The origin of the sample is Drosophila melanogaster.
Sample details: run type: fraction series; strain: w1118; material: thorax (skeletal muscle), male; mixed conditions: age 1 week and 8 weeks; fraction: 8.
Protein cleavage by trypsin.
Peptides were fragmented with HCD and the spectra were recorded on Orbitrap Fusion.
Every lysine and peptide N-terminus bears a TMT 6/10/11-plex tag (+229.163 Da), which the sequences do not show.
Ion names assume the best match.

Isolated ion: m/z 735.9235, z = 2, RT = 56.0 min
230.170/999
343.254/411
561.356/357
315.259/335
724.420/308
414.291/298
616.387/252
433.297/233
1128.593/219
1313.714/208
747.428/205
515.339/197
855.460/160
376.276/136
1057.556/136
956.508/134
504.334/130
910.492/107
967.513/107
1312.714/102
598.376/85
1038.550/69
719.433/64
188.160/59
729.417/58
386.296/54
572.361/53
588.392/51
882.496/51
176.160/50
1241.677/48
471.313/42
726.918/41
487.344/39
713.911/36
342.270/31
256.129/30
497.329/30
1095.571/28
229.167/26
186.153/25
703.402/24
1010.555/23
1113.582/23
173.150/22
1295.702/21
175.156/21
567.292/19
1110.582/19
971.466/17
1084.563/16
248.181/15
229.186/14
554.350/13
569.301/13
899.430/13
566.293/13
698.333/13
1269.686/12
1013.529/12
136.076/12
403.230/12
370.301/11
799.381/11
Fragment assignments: 376.276 = y1 | 433.297 = y2 | 504.334 = y3 | 561.356 = y4 | 724.420 = y5 | 855.460 = y6 | 956.508 = y7 | 1057.556 = y8 | 1128.593 = y9 | 343.254 = b1 | 414.291 = b2 | 515.339 = b3 | 616.387 = b4 | 747.428 = b5 | 910.492 = b6 | 967.513 = b7 | 1038.550 = b8 | 1095.571 = b9 | 1110.582 = y9-H2O | 497.329 = b3-H2O | 598.376 = b4-H2O | 729.417 = b5-H2O | 315.259 = a1 | 386.296 = a2 | 487.344 = a3 | 588.392 = a4 | 719.433 = a5 | 882.496 = a6 | 1010.555 = a8 | 726.918 = p-H2O++ | 136.076 = immonium Y | 230.170 = cleaved tag
Peptide call: IATTMYGAGK
Reliability: very strong
Error: +0.5 ppm
Bonds covered: 9 of 9
Measured neutral mass: 1469.832 Da
Order not shown by the fragments: none